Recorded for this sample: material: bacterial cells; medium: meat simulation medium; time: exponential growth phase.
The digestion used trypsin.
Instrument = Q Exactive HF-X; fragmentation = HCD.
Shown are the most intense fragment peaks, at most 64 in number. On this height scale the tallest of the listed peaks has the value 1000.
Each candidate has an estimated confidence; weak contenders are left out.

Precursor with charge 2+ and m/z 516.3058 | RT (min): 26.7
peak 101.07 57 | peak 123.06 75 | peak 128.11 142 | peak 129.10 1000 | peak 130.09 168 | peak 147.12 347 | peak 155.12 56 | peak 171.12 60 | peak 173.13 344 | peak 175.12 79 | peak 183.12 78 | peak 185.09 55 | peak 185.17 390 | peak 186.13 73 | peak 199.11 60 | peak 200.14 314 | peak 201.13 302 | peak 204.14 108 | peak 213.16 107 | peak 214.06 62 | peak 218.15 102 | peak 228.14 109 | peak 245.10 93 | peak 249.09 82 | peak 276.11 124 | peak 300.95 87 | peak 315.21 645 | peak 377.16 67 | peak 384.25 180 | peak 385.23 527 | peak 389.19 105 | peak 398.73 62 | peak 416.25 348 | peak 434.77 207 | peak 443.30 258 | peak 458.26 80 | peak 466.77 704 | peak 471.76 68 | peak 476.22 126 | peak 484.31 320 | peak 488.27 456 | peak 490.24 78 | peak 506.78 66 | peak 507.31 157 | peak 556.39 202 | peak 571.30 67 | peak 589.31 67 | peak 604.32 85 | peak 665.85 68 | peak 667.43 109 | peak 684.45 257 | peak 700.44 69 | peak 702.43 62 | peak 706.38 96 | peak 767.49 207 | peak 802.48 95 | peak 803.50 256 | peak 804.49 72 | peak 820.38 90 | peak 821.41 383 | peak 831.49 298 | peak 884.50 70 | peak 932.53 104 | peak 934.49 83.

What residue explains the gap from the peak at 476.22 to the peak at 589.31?
The gap comes to 113.09. The residue that fits is leucine or isoleucine (L/I), residue mass 113.08.

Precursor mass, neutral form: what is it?
1030.597 Da [(m/z − 1.00728) × 2].

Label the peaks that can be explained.
147.12: y1, 218.15: y2, 315.21: y3, 443.30: y4, 556.39: y5, 684.45: y6, 831.49: y7, 416.25: y7++, 932.53: y8, 466.77: y8++, 201.13: b2, 476.22: b4, 589.31: b5, 129.10: y1-H2O, 130.09: y1-NH3, 200.14: y2-H2O, 767.49: y7-CH4SO, 384.25: y7-CH4SO++, 434.77: y8-CH4SO++, 458.26: y8-NH3++, 183.12: b2-H2O, 571.30: b5-H2O, 398.73: b7-H2O++, 173.13: a2, 484.31: parent-CH4SO++, 507.31: parent-H2O++, 377.16: internal-TM(ox)Q, 389.19: internal-M(ox)QI, 490.24: internal-TM(ox)QI, 101.07: Imm-Q

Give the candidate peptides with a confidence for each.
VTM(ox)QIKPAK
P(correct): 0.99

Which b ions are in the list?
b2, b4 and b5.

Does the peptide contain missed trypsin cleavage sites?
None were missed.

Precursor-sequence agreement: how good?
Using the theoretical m/z of 516.2995, one obtains an error of +12.1 ppm.